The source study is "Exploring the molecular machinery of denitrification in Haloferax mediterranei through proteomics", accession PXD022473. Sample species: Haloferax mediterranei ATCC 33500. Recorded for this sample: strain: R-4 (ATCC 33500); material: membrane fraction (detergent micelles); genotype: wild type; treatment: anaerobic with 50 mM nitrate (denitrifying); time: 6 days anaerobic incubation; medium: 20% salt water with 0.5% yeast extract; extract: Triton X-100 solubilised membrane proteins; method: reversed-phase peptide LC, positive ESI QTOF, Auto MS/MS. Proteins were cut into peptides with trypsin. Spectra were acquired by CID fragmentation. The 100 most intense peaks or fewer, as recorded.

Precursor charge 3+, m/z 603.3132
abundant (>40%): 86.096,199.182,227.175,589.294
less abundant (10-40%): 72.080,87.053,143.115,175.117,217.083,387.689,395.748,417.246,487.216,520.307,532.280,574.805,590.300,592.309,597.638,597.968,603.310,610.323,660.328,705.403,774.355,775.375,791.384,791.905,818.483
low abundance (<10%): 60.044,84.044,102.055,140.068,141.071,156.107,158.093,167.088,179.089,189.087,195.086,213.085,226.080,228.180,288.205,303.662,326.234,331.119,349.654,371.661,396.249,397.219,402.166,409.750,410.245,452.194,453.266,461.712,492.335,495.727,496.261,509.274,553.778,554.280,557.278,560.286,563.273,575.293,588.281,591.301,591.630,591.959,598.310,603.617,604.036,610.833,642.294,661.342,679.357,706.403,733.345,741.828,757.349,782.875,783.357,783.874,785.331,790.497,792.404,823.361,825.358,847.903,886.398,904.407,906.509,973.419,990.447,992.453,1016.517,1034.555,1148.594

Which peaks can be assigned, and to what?
- 175.12: y1
- 288.21: y2
- 417.25: y3
- 532.28: y4
- 589.29: y5
- 660.33: y6
- 387.69: y7^2
- 990.45: y9
- 495.73: y9^2
- 791.38: y16^2
- 227.18: b2
- 705.40: b8
- 818.48: b9
- 409.75: b9^2
- 453.27: b10^2
- 1034.56: b11
- 1148.59: b12
- 574.81: b12^2
- 610.32: b13^2
- 158.09: y1-NH3
- 757.35: y7-NH3
- 886.40: y8-NH3
- 973.42: y9-NH3
- 487.22: y9-NH3^2
- 733.35: y15-NH3^2
- 782.88: y16-NH3^2
- 199.18: a2
- 790.50: a9
- 597.64: prec-NH3^3
- 603.31: prec^3
- 189.09: internal SE-CO
- 195.09: internal GH
- 217.08: internal SE
- 60.04: immonium S
- 72.08: immonium V
- 84.04: immonium E-H2O
- 86.10: immonium L/I
- 102.06: immonium E
- 228.18: b2 13C
- 590.30: y5 13C
- 591.30: y5 13C2
- 597.97: prec-NH3^3 13C
- 706.40: b8 13C

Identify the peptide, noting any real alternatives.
{"LLVGHGAGISENAGDELR": "99%"}

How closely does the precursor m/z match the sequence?
A theoretical m/z of 603.3148 puts the error at -2.6 ppm.

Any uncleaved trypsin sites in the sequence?
No, none.